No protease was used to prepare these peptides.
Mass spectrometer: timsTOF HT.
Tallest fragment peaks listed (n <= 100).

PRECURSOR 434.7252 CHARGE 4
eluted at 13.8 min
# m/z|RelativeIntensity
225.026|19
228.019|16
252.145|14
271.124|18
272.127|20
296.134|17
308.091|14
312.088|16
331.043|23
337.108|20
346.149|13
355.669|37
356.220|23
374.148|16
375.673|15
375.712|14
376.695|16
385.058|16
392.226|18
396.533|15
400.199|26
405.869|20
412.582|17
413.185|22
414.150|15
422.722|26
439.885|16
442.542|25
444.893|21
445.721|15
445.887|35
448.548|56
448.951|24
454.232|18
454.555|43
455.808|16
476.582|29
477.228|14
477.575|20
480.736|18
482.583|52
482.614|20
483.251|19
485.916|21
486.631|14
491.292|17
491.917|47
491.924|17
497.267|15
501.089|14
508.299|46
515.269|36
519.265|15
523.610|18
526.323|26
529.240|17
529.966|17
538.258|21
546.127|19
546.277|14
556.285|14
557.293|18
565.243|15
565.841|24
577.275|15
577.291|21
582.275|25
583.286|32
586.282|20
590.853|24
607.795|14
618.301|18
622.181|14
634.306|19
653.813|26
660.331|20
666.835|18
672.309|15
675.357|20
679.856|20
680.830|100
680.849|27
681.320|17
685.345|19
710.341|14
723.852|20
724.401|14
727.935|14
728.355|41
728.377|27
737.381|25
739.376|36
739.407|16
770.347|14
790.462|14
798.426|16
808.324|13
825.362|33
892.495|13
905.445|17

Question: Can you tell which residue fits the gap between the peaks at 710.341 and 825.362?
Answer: The distance between the peaks is 115.021, which fits the residue mass of aspartate (D), 115.027.

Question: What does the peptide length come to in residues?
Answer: Residue count: 14.

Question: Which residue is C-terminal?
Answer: Methionine (M)

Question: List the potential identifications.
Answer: SSRNHQDLHRELLM, very strong

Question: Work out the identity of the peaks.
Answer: 798.426: y6; 582.275: b5; 710.341: b6; 355.669: b6++; 825.362: b7; 413.185: b7++; 538.258: b9++; 680.830: b11++; 491.917: b12+++; 565.243: b5-NH3; 607.795: b10-NH3++; 672.309: b11-NH3++; 356.220: ELL internal

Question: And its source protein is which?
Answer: Protein FAM107B (Fam107b, Q3TGF2), residues 26 to 39.

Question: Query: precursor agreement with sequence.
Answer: Calculation gives m/z 434.7219, hence an error of +7.7 ppm.